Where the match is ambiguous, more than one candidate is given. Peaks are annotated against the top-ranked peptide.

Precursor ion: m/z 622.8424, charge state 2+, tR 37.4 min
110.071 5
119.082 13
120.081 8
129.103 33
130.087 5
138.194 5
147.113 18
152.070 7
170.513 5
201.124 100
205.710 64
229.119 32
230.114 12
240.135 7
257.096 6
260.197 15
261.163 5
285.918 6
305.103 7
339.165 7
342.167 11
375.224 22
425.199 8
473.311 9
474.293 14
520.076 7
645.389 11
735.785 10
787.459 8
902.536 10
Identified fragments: 147.113 [y1], 260.197 [y2], 375.224 [y3], 474.293 [y4], 787.459 [y7], 229.119 [b2], 129.103 [y1-H2O], 130.087 [y1-NH3], 201.124 [a2], 230.114 [internal TQ]
Leading candidate: DLTQEAIVDLK - near certain, 99%
Calculated monoisotopic mass: 1243.6660 Da | Error: +3.4 ppm | Bond coverage: 6 of 10 | Source protein: Putative [LysW]-L-2-aminoadipate/[LysW]-L-glutamate phosphate reductase (lysY, Q8U0B6) | Location: 156-166 | Organism: Pyrococcus furiosus | Measured neutral mass: 1243.670 Da

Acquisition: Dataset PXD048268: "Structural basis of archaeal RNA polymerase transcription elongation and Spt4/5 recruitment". Organism: Pyrococcus furiosus. Conditions of this sample: strain: HisOnly; material: His-tag affinity eluate from cell lysate; genotype: plasmid expressing 6xHis-tag only; treatment: pulldown bait: His-tag only (control); time: 12 hours growth; medium: half-strength SME with yeast extract, peptone, pyruvate; setting: 95 °C, anaerobic. Proteins were subjected to digestion with trypsin. What were the spectra measured on? Q Exactive HF.